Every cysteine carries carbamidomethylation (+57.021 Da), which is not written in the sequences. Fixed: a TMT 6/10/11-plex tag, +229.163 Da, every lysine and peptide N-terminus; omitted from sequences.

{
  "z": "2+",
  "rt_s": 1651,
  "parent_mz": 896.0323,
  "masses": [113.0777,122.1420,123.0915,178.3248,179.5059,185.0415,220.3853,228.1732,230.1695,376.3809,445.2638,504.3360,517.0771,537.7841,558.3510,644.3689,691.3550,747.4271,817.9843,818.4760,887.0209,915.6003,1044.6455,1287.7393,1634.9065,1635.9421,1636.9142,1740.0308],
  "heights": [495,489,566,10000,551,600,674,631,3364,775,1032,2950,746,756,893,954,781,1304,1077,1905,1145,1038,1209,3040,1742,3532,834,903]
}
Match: SQLKEQDQK (very high)
Modifications: only the fixed ones; Theoretical neutral mass: 1790.0506 Da; Error: -0.3 ppm; Protein match: LIM domain only protein 7 (LMO7, Q8WWI1); Protein's organism: Homo sapiens; Observed mass: 1790.050 Da; Stretches of unproven order: S1-Q2, Q6-D7, Q8-K9
Peaks accounted for: 504.3360 y2, 747.4271 y4, 445.2638 b2, 558.3510 b3, 915.6003 b4, 1044.6455 b5, 1287.7393 b7, 644.3689 b7^2+, 887.0209 precursor-18^2+, 230.1695 cleaved tag

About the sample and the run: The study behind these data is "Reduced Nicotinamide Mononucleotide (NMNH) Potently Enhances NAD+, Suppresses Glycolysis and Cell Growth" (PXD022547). The sample was taken from Homo sapiens. Enzyme used for proteolysis: trypsin. Fragmentation was carried out by HCD, with Orbitrap Fusion Lumos as the instrument.